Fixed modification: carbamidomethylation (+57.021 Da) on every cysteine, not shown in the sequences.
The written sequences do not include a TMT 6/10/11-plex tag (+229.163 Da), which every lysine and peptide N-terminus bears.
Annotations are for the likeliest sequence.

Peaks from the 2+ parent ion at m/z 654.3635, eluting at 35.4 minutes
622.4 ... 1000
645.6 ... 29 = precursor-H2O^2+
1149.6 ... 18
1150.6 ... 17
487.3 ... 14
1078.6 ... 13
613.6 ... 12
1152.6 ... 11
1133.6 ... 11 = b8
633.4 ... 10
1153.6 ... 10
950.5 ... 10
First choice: QESTVM(ox)VLR
P(correct): 0.90
Monoisotopic mass: 1306.7118 Da
Intensity explained: 3%
Bond coverage: 1 of 8
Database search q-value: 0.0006
From protein: Poly(U)-binding-splicing factor PUF60 (PUF60, Q9UHX1)
Protein positions: 459-467
Neutral mass: 1306.712 Da
Order taken from the database: Q1-L8

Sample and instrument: The biological source of the sample is Homo sapiens. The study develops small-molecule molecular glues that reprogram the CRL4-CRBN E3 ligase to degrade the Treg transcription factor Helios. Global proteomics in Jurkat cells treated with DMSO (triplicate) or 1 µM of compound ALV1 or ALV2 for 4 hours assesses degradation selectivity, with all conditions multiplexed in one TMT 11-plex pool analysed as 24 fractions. The sample: run type: fraction series; strain: Jurkat; material: cells; health: T-cell acute lymphoblastic leukemia cell line; time: 4 hours; tmt channels: vehicle (DMSO) x3, ALV1 1 µM, ALV2 1 µM; fraction: 16. The protein sample was treated with trypsin for digestion. Instrument: Orbitrap Fusion Lumos, CID. Expect fragment mass errors of up to 0.5 m/z.